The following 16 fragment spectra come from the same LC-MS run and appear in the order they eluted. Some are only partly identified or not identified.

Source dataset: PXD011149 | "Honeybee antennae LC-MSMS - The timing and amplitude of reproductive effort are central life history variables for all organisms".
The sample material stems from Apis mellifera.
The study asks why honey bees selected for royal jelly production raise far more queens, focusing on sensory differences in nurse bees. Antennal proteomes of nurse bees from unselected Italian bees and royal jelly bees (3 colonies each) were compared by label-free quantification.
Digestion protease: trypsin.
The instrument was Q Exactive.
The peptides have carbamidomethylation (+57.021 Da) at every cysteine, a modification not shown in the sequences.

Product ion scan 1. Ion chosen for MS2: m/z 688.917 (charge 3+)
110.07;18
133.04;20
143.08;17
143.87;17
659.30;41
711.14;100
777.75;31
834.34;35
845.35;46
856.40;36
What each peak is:
- 659.30: y6+
- 845.35: y8+ +GE
- 110.07: H immonium
- 133.04: C(cam) immonium
Proposed sequence: SCHGQDQCSCGEACHSGK, 60%

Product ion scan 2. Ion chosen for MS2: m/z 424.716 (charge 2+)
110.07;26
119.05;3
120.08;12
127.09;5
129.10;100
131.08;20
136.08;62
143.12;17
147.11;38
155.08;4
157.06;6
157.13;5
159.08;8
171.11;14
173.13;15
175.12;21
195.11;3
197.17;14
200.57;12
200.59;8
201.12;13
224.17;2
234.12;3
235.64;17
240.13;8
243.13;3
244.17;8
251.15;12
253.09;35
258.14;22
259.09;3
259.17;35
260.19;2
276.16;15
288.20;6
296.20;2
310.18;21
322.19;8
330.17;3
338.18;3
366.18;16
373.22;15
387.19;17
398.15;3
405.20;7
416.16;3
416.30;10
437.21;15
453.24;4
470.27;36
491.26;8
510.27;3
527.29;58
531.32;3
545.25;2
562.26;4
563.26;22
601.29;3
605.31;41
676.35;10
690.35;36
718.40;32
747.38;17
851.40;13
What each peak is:
- 175.12: y1+ +R
- 373.22: y3+ +PT
- 470.27: y4+ +P
- 235.64: y4++
- 527.29: y5+ +G
- 690.35: y6+ +Y
- 159.08: b2+ +SA
- 453.24: y4-NH3+
- 510.27: y5-NH3+
- 131.08: a2+
- 136.08: Y immonium
Proposed sequence: SAYGPPTR, 85%

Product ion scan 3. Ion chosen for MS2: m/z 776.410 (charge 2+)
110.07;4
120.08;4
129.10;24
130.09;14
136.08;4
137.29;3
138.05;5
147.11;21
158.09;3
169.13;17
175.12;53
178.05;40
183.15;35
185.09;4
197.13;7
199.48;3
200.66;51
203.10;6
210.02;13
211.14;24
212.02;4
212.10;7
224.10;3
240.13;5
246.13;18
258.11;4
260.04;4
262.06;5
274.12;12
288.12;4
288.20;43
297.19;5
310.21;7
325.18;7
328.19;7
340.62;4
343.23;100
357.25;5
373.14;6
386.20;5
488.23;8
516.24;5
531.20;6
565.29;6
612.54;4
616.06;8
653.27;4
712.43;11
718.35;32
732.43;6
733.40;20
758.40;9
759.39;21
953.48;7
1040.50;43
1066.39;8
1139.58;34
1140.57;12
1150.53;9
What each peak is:
- 147.11: y1+ +K
- 565.29: y5+
- 953.48: y9+
- 1040.50: y10+ +S
- 1139.58: y11+ +V
- 203.10: b2+ +TT
- 129.10: y1-H2O+
- 130.09: y1-NH3+
- 185.09: b2-H2O+
Proposed sequence: TTPIVSSTSISETTK, 85%

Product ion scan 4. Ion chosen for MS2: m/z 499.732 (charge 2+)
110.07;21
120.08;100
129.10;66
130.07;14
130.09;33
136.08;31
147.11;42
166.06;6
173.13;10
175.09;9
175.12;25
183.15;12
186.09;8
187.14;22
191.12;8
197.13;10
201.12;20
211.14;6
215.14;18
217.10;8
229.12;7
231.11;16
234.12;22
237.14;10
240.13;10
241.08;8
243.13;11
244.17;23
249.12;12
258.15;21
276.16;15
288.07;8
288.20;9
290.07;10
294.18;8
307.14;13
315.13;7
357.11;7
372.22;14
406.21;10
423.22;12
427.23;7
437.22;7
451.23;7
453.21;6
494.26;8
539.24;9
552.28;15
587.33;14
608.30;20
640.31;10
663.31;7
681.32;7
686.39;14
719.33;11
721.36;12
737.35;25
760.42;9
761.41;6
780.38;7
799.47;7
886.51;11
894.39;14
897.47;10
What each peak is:
- 147.11: y1+ +K
- 276.16: y2+ +E
- 423.22: y3+ +F
- 494.26: y4+ +A
- 608.30: y5+ +N
- 737.35: y6+ +E
- 129.10: y1-H2O+
- 130.09: y1-NH3+
- 258.15: y2-H2O+
- 719.33: y6-H2O+
- 234.12: a2+
- 315.13: int. ENA
- 120.08: F immonium
Proposed sequence: NFENAFEK, 98%

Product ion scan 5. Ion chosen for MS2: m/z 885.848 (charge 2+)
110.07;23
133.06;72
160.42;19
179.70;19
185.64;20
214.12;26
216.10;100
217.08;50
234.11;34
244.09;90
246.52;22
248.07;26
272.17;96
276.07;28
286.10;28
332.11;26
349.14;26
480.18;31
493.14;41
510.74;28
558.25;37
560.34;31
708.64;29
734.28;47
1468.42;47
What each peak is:
- 234.11: y2+ +QS
- 349.14: y3+ +D
- 480.18: y4+ +M
- 276.07: b2+ +DC
- 734.28: b7+
- 216.10: y2-H2O+
- 217.08: y2-NH3+
- 332.11: y3-NH3+
- 248.07: a2+
Proposed sequence: DCTGSNVNETNVMDQS, 90%

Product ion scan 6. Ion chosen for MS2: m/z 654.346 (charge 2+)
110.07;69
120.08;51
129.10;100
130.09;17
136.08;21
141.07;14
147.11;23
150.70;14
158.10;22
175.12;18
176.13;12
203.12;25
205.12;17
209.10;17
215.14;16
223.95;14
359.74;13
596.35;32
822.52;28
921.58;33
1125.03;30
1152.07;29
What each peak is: none
Proposed sequence: no reliable match

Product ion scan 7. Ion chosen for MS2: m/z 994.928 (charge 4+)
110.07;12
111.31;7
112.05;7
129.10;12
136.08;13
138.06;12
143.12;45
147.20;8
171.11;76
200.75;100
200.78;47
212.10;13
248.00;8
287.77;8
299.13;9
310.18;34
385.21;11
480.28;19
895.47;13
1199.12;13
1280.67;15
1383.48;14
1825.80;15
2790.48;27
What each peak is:
- 310.18: y2+ +YK
- 480.28: y4+ +GI
- 895.47: y8+
- 1280.67: y13+
- 171.11: b2+ +VA
- 385.21: b4+ +VD
- 129.10: y1-H2O+
- 143.12: a2+
- 212.10: int. PN
- 299.13: int. PNS
- 110.07: H immonium
- 136.08: Y immonium
Proposed sequence: VAVDPNSGCNTCNYCHDGSYQHCSAGGINSTIGIYK, 60%

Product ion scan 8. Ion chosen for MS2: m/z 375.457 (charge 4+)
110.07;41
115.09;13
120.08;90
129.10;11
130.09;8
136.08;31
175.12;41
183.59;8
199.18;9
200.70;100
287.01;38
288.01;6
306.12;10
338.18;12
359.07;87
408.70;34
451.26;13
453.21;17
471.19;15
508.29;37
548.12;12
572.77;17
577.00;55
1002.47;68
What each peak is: none
Proposed sequence: unknown

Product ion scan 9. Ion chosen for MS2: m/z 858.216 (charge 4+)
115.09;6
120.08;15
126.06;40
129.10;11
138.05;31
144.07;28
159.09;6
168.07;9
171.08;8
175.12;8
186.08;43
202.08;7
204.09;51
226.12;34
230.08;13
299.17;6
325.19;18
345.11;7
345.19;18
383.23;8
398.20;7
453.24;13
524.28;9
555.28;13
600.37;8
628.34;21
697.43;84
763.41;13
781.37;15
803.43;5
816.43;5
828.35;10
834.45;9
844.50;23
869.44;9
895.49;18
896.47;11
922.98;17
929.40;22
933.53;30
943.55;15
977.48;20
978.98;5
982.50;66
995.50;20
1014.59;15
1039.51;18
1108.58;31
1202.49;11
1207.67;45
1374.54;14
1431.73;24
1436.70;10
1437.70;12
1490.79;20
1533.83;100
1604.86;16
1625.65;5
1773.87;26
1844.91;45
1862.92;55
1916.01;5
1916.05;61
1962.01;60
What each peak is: none
Proposed sequence: unknown

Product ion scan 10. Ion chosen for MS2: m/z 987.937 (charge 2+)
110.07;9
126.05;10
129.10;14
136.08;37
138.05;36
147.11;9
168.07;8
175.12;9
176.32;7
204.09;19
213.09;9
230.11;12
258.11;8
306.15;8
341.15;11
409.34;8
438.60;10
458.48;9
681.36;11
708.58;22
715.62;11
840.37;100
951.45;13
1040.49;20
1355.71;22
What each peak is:
- 147.11: y1+ +K
- 840.37: y7+
- 1040.49: y9+ +SL
- 258.11: b2+ +QE
- 129.10: y1-H2O+
- 341.15: b3-H2O+
- 230.11: a2+
- 136.08: Y immonium
Proposed sequence: QETYSYYSLPFCMGTK, 85%

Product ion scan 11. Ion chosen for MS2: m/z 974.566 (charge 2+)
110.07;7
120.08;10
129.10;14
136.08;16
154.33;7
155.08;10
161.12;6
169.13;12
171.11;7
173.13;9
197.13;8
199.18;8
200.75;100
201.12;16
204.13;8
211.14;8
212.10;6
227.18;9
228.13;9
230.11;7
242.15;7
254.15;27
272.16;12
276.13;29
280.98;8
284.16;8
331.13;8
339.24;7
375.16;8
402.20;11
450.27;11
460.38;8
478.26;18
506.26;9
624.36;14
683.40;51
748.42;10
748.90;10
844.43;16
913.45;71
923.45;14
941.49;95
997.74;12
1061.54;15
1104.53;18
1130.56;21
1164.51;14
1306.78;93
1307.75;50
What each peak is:
- 683.40: y6+
- 1306.78: y12+
- 155.08: b2+ +GP
- 254.15: b3+ +V
- 129.10: y1-H2O+
- 339.24: y3-H2O+
- 624.36: b6-H2O+
- 120.08: F immonium
Proposed sequence: GPVFQIPVTVVQPQTLPK, 30%

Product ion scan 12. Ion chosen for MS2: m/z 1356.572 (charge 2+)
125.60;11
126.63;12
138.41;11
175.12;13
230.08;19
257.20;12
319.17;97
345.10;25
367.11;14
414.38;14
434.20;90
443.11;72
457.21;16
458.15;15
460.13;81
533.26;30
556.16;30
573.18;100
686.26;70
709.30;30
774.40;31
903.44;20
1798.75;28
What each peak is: none
Proposed sequence: no reliable match

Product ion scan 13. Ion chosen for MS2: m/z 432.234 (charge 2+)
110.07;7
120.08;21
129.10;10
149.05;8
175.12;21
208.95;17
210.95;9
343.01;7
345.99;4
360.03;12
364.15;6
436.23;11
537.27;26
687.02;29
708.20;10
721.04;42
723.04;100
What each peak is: none
Proposed sequence: unidentified

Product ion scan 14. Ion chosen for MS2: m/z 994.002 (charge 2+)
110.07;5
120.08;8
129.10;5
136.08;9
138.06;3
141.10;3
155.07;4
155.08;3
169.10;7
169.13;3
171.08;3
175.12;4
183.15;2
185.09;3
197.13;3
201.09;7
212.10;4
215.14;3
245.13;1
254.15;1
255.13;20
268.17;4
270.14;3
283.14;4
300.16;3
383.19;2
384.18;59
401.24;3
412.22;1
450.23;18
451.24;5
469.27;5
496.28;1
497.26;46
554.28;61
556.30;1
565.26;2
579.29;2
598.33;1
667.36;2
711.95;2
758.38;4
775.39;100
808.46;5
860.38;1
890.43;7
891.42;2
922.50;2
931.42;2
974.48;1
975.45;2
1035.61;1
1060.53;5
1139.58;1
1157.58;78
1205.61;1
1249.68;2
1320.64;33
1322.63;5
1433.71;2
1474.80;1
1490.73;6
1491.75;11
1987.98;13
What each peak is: none
Proposed sequence: no confident match

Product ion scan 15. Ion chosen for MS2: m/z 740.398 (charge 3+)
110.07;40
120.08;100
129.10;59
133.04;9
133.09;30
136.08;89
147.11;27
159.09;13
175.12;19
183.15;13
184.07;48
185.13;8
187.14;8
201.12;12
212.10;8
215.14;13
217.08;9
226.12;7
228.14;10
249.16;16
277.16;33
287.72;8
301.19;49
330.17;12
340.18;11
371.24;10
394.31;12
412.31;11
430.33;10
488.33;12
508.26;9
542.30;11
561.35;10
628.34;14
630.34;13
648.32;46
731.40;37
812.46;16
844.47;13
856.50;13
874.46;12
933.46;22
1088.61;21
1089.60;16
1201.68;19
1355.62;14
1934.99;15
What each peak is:
- 147.11: y1+ +K
- 301.19: y3+ +PG
- 630.34: y6+ +LDT
- 731.40: y7+ +T
- 844.47: y8+ +I
- 933.46: b8+
- 129.10: y1-H2O+
- 340.18: b3-NH3+
- 330.17: int. LTD
- 136.08: Y immonium
Proposed sequence: IKDNGYEILTDLITLDTPGK, 90%

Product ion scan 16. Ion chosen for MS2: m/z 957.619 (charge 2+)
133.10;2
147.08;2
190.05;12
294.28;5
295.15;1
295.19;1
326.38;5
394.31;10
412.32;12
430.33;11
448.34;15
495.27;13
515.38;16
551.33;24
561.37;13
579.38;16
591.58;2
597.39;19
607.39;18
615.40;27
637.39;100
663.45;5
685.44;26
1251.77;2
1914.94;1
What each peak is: none
Proposed sequence: no reliable match